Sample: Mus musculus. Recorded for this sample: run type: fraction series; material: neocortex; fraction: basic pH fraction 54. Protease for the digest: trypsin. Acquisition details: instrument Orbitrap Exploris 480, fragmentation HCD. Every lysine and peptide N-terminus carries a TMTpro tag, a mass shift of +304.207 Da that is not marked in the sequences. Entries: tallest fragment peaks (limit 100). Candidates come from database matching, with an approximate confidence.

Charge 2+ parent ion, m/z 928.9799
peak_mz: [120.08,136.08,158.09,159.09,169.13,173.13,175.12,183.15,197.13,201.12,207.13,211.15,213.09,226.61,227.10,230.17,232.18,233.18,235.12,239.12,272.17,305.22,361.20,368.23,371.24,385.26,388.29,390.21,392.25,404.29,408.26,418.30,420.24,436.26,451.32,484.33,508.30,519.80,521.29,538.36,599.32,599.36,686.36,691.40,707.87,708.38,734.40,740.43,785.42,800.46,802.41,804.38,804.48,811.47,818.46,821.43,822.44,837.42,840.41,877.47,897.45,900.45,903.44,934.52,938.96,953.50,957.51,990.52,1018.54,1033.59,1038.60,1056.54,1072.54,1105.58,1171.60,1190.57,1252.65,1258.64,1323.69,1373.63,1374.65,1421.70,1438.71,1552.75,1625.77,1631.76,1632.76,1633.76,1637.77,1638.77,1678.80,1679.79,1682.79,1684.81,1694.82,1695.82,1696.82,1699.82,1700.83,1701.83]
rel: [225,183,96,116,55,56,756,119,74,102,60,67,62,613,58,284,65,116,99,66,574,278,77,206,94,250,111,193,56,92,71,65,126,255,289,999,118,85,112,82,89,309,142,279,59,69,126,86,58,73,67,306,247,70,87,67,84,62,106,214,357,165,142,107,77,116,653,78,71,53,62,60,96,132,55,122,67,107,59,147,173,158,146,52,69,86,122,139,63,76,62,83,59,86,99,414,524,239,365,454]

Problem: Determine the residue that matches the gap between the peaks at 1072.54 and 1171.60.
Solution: For a gap of 99.06, the match is valine (V), with residue mass 99.07.

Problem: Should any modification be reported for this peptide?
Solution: None.

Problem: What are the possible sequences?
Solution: MYSVDGVSDDVPIR (confidence 99%)

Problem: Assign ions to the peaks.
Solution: 136.08 (immonium Y) | 158.09 (y1-NH3) | 175.12 (y1) | 305.22 (tag ion) | 368.23 (y3-NH3) | 385.26 (y3) | 408.26 (a1) | 436.26 (b1) | 484.33 (y4) | 599.32 (b2) | 599.36 (y5) | 686.36 (b3) | 785.42 (b4) | 900.45 (b5) | 957.51 (y9) | 1056.54 (b7) | 1072.54 (y10) | 1171.60 (y11) | 1258.64 (y12) | 1373.63 (b10) | 1421.70 (y13)

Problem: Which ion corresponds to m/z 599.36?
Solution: The peak at m/z 599.36 comes from y5, that is, the last 5 residues (DVPIR), charge 1+.